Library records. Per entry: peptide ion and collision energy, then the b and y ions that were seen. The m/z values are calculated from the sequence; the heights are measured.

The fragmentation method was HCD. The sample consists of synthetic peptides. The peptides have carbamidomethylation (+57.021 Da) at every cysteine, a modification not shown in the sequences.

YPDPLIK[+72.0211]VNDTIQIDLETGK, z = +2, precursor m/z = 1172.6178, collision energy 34
147.1128:93 (y1)
204.1343:45 (y2)
305.1819:100 (y3)
376.1503:60 (b3)
434.2245:34 (y4)
547.3086:43 (y5)
586.2871:36 (b5)
662.3356:68 (y6)
699.3712:39 (b6)
775.4196:46 (y7)
899.4873:20 (b7)
903.4782:48 (y8)
1346.6798:46 (y12)
1445.7482:63 (y13)
1645.8643:33 (y14)

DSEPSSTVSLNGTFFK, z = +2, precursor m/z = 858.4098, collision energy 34
147.1128:45 (y1)
203.0663:15 (b2)
294.1812:23 (y2)
441.2496:14 (y3)
599.3188:31 (y5)
692.8590:13 (y13++)
713.3617:37 (y6)
826.4457:20 (y7)
913.4778:100 (y8)
1012.5462:54 (y9)
1113.5939:38 (y10)
1200.6259:44 (y11)
1287.6580:45 (y12)
1384.7107:46 (y13)

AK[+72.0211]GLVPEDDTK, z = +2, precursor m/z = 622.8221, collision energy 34
147.1128:4 (y1)
248.1605:11 (y2)
272.1605:25 (b2)
329.1819:32 (b3)
363.1874:6 (y3)
442.2660:9 (b4)
478.2144:10 (y4)
541.3344:2 (b5)
607.2570:3 (y5)
704.3098:100 (y6)
803.3781:20 (y7)
916.4622:4 (y8)
973.4836:40 (y9)

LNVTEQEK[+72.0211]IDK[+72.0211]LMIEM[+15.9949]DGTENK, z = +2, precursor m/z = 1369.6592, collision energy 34
147.1128:15 (y1)
228.1343:100 (b2)
261.1557:28 (y2)
327.2027:18 (b3)
390.1983:9 (y3)
428.2504:15 (b4)
491.2460:7 (y4)
548.2675:73 (y5)
557.2930:13 (b5)
663.2944:32 (y6)
685.3515:11 (b6)
810.3298:9 (y7)
814.3941:16 (b7)
939.3724:36 (y8)
1014.5102:15 (b8)
1052.4564:23 (y9)
1183.4969:34 (y10)
1611.7240:12 (y13)

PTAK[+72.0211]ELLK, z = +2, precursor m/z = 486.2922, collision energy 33
147.1128:53 (y1)
199.1077:19 (b2)
260.1969:24 (y2)
270.1448:5 (b3)
300.1554:8 (b5++)
351.7234:1 (y5++)
373.2809:17 (y3)
470.2609:13 (b4)
502.3235:14 (y4)
599.3035:28 (b5)
702.4396:21 (y5)
712.3876:18 (b6)
773.4767:65 (y6)
825.4716:2 (b7)
874.5244:100 (y7)

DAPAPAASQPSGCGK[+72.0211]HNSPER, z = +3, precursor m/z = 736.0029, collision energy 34
175.1190:47 (y1)
187.0713:20 (b2)
284.1241:100 (b3)
304.1616:3 (y2)
355.1612:28 (b4)
370.1777:8 (y6++)
401.2143:37 (y3)
452.2140:4 (b5)
488.2463:31 (y4)
498.7465:3 (y8++)
602.2892:41 (y5)
681.3203:6 (b8)
739.3482:52 (y6)
939.4643:11 (y7)
996.4857:27 (y8)
1213.5378:12 (y10)

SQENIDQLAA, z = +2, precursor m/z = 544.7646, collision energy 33
161.0921:92 (y2)
216.0979:67 (b2)
274.1761:10 (y3)
345.1405:21 (b3)
459.1834:55 (b4)
572.2675:94 (b5)
687.2944:57 (b6)
815.3530:100 (b7)
928.4371:19 (b8)

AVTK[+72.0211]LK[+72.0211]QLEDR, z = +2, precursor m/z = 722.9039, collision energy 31
171.1128:65 (b2)
175.1190:62 (y1)
290.1459:29 (y2)
419.1885:28 (y3)
472.2766:15 (b4)
487.2693:6 (y7++)
532.2725:39 (y4)
585.3607:7 (b5)
637.8512:32 (y9++)
660.3311:61 (y5)
687.3854:2 (y10++)
860.4472:100 (y6)
973.5313:56 (y7)
1173.6473:59 (y8)
1274.6951:28 (y9)